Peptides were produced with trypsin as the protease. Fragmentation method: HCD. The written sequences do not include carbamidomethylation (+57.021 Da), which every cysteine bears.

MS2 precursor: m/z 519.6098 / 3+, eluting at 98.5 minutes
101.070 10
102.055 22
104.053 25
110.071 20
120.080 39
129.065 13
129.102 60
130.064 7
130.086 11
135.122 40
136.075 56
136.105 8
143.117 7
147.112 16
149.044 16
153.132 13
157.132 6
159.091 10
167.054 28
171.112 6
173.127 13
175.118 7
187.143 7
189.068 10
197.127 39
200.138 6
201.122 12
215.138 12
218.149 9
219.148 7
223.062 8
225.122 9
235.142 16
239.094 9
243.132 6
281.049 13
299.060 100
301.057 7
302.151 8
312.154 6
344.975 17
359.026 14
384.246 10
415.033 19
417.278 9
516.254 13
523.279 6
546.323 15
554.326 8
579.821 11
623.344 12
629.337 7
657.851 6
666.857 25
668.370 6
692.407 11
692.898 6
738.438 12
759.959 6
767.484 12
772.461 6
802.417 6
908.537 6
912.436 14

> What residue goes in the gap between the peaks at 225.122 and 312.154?
Here the gap is 87.032, a match for serine (S) with its residue mass of 87.032.

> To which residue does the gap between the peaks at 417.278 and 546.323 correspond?
Here the gap is 129.045, a match for glutamate (E) with its residue mass of 129.043.

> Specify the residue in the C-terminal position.
K, that is, lysine.

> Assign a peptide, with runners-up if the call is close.
[-17.0265]-QISSLRDEVEAKAK
Estimated confidence: firm, 99%

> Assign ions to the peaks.
101.070: Q immonium; 102.055: E immonium; 129.102: y(1)-H2O; 130.086: y(1)-NH3; 147.112: y(1); 197.127: a(2); 200.138: y(2)-H2O; 201.122: y(2)-NH3; 218.149: y(2); 225.122: b(2); 312.154: b(3); 417.278: y(4); 523.279: y(9)++; 546.323: y(5); 579.821: y(10)++; 623.344: y(11)++; 657.851: y(12)-H2O++; 666.857: y(12)++; 668.370: b(6); 912.436: b(8)

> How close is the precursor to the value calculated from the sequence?
The theoretical m/z is 519.6141, which gives an error of -8.3 ppm.

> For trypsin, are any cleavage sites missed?
No cut occurred after R6 and K12, so the count is 2.